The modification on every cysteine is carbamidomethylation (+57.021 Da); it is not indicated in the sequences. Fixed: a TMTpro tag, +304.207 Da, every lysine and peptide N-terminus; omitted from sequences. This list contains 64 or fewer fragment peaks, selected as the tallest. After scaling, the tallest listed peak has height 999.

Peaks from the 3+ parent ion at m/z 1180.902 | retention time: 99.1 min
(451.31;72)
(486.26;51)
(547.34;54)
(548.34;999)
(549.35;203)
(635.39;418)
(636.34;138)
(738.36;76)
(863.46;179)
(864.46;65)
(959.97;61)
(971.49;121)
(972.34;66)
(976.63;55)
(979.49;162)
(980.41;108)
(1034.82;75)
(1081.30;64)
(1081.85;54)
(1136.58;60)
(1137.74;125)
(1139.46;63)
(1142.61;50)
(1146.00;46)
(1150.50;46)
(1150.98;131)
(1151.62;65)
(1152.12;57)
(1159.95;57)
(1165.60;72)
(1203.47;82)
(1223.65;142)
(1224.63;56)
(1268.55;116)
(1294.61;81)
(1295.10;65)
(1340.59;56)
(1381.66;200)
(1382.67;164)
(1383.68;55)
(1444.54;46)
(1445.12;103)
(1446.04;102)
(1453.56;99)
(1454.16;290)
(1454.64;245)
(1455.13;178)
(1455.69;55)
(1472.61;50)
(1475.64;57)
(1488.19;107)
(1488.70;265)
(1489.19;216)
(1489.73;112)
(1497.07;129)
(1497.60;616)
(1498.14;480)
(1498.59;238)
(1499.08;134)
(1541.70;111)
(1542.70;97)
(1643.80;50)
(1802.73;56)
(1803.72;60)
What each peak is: 548.34 is y2+, 1497.60 is b24++, 635.39 is y3+, 1489.19 is y23++, 549.35 is y2+ 13C, 1381.66 is b10+, 863.46 is y5+, 1382.67 is b10+ 13C, 979.49 is b7+, 1223.65 is y8+, 636.34 is y3+ 13C, 1268.55 is b9+, 1541.70 is b11+, 980.41 is b7+ 13C, 1488.19 is b24-H2O++, 1453.56 is b23++, 1542.70 is b11+ 13C, 1203.47 is b19++, 451.31 is y1+, 864.46 is y5+ 13C, 1139.46 is b8+, 1136.58 is y7+, 1803.72 is b13+ 13C, 1159.95 is b18++, 1802.73 is b13+, 1224.63 is y8+ 13C, 976.63 is y6+, 1444.54 is b23-H2O++, 1150.50 is b18-H2O++
Sequences that fit: {"ASTSTNICELCTCGDETLSCIDLSPK": "99%"}
Mods: only the fixed ones | Chemical formula: C132[13C]14H244N34[15N]4O54S4 | Share of listed intensity explained: 55% | Order not fixed by the main ion series: A1-T3, S4-I7, T12-C13, G14-L18, D22-L23

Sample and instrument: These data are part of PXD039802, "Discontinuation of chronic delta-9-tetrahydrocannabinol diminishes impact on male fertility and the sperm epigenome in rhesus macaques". Source organism: Macaca mulatta. Digestion of the proteins employed trypsin. The mass spectrometer was Orbitrap Fusion. The fragment scans are low resolution (about ±0.5 m/z).